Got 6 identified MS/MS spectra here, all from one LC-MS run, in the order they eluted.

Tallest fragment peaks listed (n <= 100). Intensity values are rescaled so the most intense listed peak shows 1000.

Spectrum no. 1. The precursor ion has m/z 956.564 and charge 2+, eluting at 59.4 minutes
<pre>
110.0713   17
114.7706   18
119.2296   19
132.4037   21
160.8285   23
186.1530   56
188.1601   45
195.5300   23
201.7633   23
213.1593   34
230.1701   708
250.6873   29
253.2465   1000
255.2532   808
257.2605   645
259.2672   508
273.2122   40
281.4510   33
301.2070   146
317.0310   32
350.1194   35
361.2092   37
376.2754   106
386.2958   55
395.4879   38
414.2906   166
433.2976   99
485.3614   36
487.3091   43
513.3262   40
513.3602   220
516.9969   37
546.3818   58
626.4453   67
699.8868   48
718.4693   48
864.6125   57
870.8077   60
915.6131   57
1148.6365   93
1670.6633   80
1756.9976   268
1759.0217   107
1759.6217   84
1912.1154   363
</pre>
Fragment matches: [(376.2754, "y1 +K[+229.1629]"), (433.2976, "y2 +G"), (546.3818, "y3 +L"), (361.2092, "b1 +[+229.1629]-M"), (718.4693, "b2 +K[+229.1629]"), (1148.6365, "b6"), (1912.1154, "parent"), (230.1701, "cleaved tag")]
First choice: [+229.1629]-MK[+229.1629]ETAEAFLGK[+229.1629], probability 90%

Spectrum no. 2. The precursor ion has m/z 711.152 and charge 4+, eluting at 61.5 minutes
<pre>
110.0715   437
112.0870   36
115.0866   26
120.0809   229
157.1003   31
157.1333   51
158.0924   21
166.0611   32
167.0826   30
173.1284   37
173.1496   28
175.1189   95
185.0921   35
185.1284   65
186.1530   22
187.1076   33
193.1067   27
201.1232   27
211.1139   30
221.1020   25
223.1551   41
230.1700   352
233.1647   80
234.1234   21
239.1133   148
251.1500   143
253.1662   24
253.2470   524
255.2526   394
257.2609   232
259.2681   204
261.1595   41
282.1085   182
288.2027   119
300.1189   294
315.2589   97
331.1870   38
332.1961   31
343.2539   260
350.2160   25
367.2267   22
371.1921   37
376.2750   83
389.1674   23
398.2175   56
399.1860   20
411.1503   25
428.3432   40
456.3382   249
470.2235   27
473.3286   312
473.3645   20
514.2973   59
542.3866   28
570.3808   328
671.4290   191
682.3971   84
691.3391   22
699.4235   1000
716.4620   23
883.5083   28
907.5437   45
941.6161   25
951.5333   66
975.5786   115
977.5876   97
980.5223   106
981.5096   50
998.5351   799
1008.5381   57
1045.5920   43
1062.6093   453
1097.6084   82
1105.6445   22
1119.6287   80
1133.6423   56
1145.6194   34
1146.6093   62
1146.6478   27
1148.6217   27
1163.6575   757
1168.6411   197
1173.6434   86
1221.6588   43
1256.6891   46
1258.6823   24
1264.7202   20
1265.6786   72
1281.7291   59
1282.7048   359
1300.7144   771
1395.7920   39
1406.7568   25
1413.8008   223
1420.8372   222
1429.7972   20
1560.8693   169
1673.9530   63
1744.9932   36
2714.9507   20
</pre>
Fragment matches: [(376.2750, "y1 +K[+229.1629]"), (473.3286, "y2 +P"), (716.4620, "y4 +SR"), (975.5786, "y7 +GTT"), (1062.6093, "y8 +S"), (1163.6575, "y9 +T"), (1300.7144, "y10 +H"), (1413.8008, "y11 +L"), (1560.8693, "y12 +F"), (1673.9530, "y13 +L"), (1744.9932, "y14 +A"), (343.2539, "b1 +[+229.1629]-L"), (456.3382, "b2 +I"), (570.3808, "b3 +N"), (699.4235, "b4 +E"), (883.5083, "b6 +PS"), (998.5351, "b7 +D"), (1097.6084, "b8 +V"), (1168.6411, "b9 +A"), (1281.7291, "b10 +L"), (1045.5920, "y8-NH3"), (1282.7048, "y10-H2O"), (1395.7920, "y11-H2O"), (682.3971, "b4-NH3"), (980.5223, "b7-H2O"), (981.5096, "b7-NH3"), (315.2589, "a1"), (428.3432, "a2"), (542.3866, "a3"), (671.4290, "a4"), (157.1333, "int(AL-CO)"), (167.0826, "int(PS-H2O)"), (185.0921, "int(PS)"), (185.1284, "int(AL)"), (221.1020, "int(HT-H2O)"), (223.1551, "int(LH-CO)"), (233.1647, "int(LF-CO)"), (239.1133, "int(HT)"), (251.1500, "int(LH)"), (261.1595, "int(LF)"), (282.1085, "int(PSD-H2O)"), (300.1189, "int(PSD)"), (332.1961, "int(ALF)"), (398.2175, "int(FLH)"), (399.1860, "int(PSDV)"), (470.2235, "int(PSDVA)"), (110.0715, "imm H"), (112.0870, "imm R-NH3"), (120.0809, "imm F"), (230.1700, "cleaved tag")]
First choice: [+229.1629]-LINEPSDVALFLHTSGTTSRPK[+229.1629], probability 99%

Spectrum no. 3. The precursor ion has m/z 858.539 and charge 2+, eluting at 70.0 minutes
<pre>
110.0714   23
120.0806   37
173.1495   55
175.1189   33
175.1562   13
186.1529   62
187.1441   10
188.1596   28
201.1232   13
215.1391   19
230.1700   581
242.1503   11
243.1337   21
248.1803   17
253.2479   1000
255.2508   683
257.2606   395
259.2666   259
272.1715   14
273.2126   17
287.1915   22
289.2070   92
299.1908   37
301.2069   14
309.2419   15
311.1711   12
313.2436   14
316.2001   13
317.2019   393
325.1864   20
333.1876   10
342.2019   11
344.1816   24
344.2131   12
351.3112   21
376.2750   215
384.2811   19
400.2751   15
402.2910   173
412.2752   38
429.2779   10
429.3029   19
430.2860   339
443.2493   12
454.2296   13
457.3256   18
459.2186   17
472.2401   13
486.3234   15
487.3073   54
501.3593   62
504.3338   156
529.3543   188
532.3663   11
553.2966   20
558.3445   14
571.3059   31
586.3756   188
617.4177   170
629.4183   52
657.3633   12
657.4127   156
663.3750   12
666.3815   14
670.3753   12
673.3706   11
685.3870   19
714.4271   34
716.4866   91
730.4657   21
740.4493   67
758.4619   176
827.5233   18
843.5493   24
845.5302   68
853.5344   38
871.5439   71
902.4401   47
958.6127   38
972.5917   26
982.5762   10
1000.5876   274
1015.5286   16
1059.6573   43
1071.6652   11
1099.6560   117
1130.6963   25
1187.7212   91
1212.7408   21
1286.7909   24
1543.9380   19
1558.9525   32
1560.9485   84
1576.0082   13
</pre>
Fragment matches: [(376.2750, "y1 +K[+229.1629]"), (504.3338, "y2 +Q"), (617.4177, "y3 +I"), (716.4866, "y4 +V"), (845.5302, "y5 +E"), (958.6127, "y6 +L"), (1059.6573, "y7 +T"), (1130.6963, "y8 +A"), (1187.7212, "y9 +G"), (1286.7909, "y10 +V"), (317.2019, "b1 +[+229.1629]-S"), (430.2860, "b2 +I"), (529.3543, "b3 +V"), (586.3756, "b4 +G"), (657.4127, "b5 +A"), (758.4619, "b6 +T"), (871.5439, "b7 +L"), (1000.5876, "b8 +E"), (1099.6560, "b9 +V"), (1212.7408, "b10 +I"), (486.3234, "y2-H2O"), (487.3073, "y2-NH3"), (827.5233, "y5-H2O"), (412.2752, "b2-H2O"), (740.4493, "b6-H2O"), (853.5344, "b7-H2O"), (982.5762, "b8-H2O"), (289.2070, "a1"), (402.2910, "a2"), (501.3593, "a3"), (629.4183, "a5"), (730.4657, "a6"), (843.5493, "a7"), (972.5917, "a8"), (1071.6652, "a9"), (187.1441, "int(TL-CO)"), (215.1391, "int(TL)"), (242.1503, "int(IQ)"), (243.1337, "int(LE)"), (342.2019, "int(LEV)"), (344.1816, "int(TLE)"), (443.2493, "int(TLEV)"), (230.1700, "cleaved tag")]
First choice: [+229.1629]-SIVGATLEVIQK[+229.1629], probability 99%

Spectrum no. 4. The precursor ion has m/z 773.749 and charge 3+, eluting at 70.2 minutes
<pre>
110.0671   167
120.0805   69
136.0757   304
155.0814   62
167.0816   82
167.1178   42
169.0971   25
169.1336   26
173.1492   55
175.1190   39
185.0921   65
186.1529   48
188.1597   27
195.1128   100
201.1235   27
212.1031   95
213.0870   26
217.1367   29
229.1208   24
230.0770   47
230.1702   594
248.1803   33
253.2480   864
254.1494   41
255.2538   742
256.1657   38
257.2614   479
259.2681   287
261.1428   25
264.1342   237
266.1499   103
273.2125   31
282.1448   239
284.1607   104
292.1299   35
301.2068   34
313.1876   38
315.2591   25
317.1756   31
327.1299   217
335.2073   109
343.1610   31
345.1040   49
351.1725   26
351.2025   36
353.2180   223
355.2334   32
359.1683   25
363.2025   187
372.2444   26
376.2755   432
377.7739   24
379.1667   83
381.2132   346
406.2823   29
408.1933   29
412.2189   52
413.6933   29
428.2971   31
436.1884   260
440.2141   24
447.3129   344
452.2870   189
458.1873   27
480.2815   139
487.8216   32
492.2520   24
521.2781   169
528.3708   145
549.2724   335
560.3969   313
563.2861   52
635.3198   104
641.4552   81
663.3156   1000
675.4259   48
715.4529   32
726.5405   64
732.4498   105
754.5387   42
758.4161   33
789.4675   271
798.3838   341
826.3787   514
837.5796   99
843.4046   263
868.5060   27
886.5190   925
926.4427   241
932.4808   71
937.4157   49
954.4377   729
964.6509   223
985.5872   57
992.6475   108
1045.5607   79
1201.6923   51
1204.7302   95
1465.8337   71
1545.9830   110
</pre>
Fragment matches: [(376.2755, "y1 +K[+229.1629]"), (447.3129, "y2 +A"), (560.3969, "y3 +L"), (675.4259, "y4 +D"), (732.4498, "y5 +G"), (789.4675, "y6 +G"), (886.5190, "y7 +P"), (985.5872, "y8 +V"), (379.1667, "b1 +[+229.1629]-C[+45.9877]"), (436.1884, "b2 +G"), (549.2724, "b3 +I"), (663.3156, "b4 +N"), (826.3787, "b5 +Y"), (954.4377, "b6 +Q"), (868.5060, "y7-H2O"), (937.4157, "b6-NH3"), (351.1725, "a1"), (408.1933, "a2"), (521.2781, "a3"), (635.3198, "a4"), (798.3838, "a5"), (926.4427, "a6"), (212.1031, "int(PGG)"), (230.0770, "int(GGD)"), (254.1494, "int(VPG)"), (264.1342, "int(PPS-H2O)"), (266.1499, "int(PSV-H2O)"), (282.1448, "int(PPS)"), (284.1607, "int(PSV)"), (327.1299, "int(PGGD)"), (343.1610, "int(GGDL)"), (353.2180, "int(VVPG)"), (381.2132, "int(PPSV)"), (440.2141, "int(PGGDL)"), (480.2815, "int(PPSVV)"), (136.0757, "imm Y"), (230.1702, "cleaved tag")]
First choice: [+229.1629]-C[+45.9877]GINYQPPSVVPGGDLAK[+229.1629], probability 90%

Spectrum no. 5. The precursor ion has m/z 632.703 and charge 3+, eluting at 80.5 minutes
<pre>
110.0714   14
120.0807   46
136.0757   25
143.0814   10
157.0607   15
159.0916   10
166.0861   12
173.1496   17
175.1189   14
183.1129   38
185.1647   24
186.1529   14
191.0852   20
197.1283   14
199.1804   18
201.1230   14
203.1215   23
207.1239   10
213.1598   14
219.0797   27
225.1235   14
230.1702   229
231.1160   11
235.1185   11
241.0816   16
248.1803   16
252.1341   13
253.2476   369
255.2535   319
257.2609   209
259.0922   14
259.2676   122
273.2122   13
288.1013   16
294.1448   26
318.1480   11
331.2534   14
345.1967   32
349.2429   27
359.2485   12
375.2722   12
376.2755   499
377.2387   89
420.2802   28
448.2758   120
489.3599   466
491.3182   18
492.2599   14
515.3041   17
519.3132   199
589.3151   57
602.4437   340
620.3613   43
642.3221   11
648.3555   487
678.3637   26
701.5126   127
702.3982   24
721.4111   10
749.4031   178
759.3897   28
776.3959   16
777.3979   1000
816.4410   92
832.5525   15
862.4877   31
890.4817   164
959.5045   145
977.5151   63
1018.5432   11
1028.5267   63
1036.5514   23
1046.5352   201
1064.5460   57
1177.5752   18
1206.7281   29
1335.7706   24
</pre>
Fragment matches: [(376.2755, "y1 +K[+229.1629]"), (489.3599, "y2 +I"), (602.4437, "y3 +L"), (701.5126, "y4 +V"), (832.5525, "y5 +M"), (377.2387, "b1 +[+229.1629]-F"), (448.2758, "b2 +A"), (519.3132, "b3 +A"), (648.3555, "b4 +E"), (777.3979, "b5 +E"), (890.4817, "b6 +I"), (977.5151, "b7 +S"), (1064.5460, "b8 +S"), (359.2485, "y1-NH3"), (759.3897, "b5-H2O"), (959.5045, "b7-H2O"), (1046.5352, "b8-H2O"), (1177.5752, "b9-H2O"), (349.2429, "a1"), (420.2802, "a2"), (491.3182, "a3"), (620.3613, "a4"), (749.4031, "a5"), (862.4877, "a6"), (1036.5514, "a8"), (143.0814, "int(AA)"), (183.1129, "int(IS-H2O)"), (185.1647, "int(VL-CO)"), (191.0852, "int(SM-CO)"), (201.1230, "int(IS)"), (203.1215, "int(MV-CO)"), (213.1598, "int(VL)"), (219.0797, "int(SM)"), (231.1160, "int(MV)"), (241.0816, "int(EE-H2O)"), (259.0922, "int(EE)"), (318.1480, "int(SMV)"), (120.0807, "imm F"), (230.1702, "cleaved tag")]
First choice: [+229.1629]-FAAEEISSMVLIK[+229.1629], probability 99%

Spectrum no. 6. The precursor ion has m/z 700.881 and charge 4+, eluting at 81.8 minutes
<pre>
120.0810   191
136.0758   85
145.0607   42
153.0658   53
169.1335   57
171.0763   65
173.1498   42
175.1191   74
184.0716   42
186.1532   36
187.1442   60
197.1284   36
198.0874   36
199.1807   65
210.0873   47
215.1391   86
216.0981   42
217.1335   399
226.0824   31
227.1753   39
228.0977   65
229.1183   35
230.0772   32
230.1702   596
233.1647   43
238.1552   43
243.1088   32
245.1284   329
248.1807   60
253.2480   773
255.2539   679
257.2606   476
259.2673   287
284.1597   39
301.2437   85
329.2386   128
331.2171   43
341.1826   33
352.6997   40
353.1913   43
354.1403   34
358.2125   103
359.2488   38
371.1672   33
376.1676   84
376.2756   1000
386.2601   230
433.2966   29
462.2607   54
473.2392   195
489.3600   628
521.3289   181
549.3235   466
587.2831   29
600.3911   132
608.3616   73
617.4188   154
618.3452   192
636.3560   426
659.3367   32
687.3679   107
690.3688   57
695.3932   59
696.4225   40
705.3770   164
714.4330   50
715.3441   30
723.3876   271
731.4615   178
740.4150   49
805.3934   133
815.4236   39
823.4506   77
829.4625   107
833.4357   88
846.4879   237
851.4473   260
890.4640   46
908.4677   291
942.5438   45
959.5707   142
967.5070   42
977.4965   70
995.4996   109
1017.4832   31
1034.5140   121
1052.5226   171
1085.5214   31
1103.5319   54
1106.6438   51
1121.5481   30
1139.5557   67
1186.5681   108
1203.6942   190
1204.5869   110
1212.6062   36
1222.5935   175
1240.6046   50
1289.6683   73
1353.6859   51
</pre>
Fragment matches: [(376.2756, "y1 +K[+229.1629]"), (489.3600, "y2 +L"), (617.4188, "y3 +Q"), (731.4615, "y4 +N"), (846.4879, "y5 +D"), (959.5707, "y6 +L"), (1106.6438, "y7 +F"), (1203.6942, "y8 +P"), (329.2386, "b1 +[+229.1629]-V"), (386.2601, "b2 +G"), (549.3235, "b3 +Y"), (636.3560, "b4 +S"), (723.3876, "b5 +S"), (851.4473, "b6 +Q"), (908.4677, "b7 +G"), (995.4996, "b8 +S"), (1052.5226, "b9 +G"), (1139.5557, "b10 +S"), (1240.6046, "b11 +T"), (1353.6859, "b12 +L"), (359.2488, "y1-NH3"), (600.3911, "y3-NH3"), (714.4330, "y4-NH3"), (829.4625, "y5-NH3"), (942.5438, "y6-NH3"), (618.3452, "b4-H2O"), (705.3770, "b5-H2O"), (833.4357, "b6-H2O"), (890.4640, "b7-H2O"), (977.4965, "b8-H2O"), (1034.5140, "b9-H2O"), (1121.5481, "b10-H2O"), (1222.5935, "b11-H2O"), (301.2437, "a1"), (521.3289, "a3"), (608.3616, "a4"), (695.3932, "a5"), (823.4506, "a6"), (967.5070, "a8"), (1212.6062, "a11"), (145.0607, "int(GS)"), (187.1442, "int(TL-CO)"), (197.1284, "int(TL-H2O)"), (198.0874, "int(SQ-H2O)"), (199.1807, "int(LI-CO)"), (215.1391, "int(TL)"), (216.0981, "int(SQ)"), (217.1335, "int(PF-CO)"), (227.1753, "int(LI)"), (229.1183, "int(LD)"), (230.0772, "int(DN)"), (243.1088, "int(NQ)"), (245.1284, "int(PF)"), (358.2125, "int(PFL)"), (376.1676, "int(MPF)"), (473.2392, "int(PFLD)"), (587.2831, "int(PFLDN)"), (715.3441, "int(PFLDNQ)"), (120.0810, "imm F"), (136.0758, "imm Y"), (230.1702, "cleaved tag")]
First choice: [+229.1629]-VGYSSQGSGSTLIMPFLDNQLK[+229.1629], probability 99%

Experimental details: Sample origin: Lathyrus oleraceus subsp. oleraceus. Cleavage enzyme: trypsin. MS/MS acquired on Q Exactive.